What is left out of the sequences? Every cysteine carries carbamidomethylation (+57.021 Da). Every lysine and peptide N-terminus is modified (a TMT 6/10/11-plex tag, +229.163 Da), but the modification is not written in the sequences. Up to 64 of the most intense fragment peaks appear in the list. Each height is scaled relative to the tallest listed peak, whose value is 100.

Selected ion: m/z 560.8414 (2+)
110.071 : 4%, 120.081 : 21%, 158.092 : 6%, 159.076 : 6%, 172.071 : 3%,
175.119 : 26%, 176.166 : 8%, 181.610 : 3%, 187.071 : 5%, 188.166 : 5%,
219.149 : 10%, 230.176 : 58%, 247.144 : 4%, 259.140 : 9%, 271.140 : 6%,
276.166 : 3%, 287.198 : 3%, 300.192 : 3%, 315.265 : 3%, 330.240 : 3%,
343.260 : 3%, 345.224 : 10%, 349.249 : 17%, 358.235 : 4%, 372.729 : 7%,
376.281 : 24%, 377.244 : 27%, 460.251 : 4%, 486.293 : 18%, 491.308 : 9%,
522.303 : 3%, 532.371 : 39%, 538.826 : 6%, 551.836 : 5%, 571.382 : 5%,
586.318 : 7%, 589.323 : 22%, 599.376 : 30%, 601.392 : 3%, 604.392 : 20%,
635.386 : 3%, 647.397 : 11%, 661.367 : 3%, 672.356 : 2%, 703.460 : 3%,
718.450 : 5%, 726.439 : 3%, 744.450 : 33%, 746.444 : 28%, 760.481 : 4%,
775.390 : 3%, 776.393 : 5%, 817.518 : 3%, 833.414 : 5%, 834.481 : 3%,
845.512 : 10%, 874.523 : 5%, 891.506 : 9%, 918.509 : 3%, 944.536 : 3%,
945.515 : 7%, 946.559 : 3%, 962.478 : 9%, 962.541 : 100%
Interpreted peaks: 175.119 y1+; 276.166 y2+; 522.303 y4+; 635.386 y5+; 834.481 y7+; 358.235 b2+; 486.293 b3+; 599.376 b4+; 746.444 b5+; 845.512 b6+; 946.559 b7+; 158.092 y1-NH3+; 259.140 y2-NH3+; 330.240 a2+; 571.382 a4+; 718.450 a5+; 817.518 a6+; 551.836 precursor-H2O++; 120.081 Imm-F
Proposed sequence: GAQLFVTR [99%]
Molecular formula: C48[13C]4H86N13[15N]O13
Intensity explained: 26%
Bond coverage: 7 of 7
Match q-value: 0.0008
From protein: Transcription termination/antitermination protein NusA (nusA, P0AFF8)
Neutral mass: 1119.668 Da
Residues the ladder does not order: none

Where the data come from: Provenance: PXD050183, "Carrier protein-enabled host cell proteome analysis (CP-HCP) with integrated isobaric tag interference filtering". Sampled organism(s): Escherichia coli. Recorded for this sample: strain: DH5-alpha; material: cell lysate digest; medium: LB broth. Enzyme used for proteolysis: trypsin. Fragmentation by HCD; spectra measured on Orbitrap Fusion.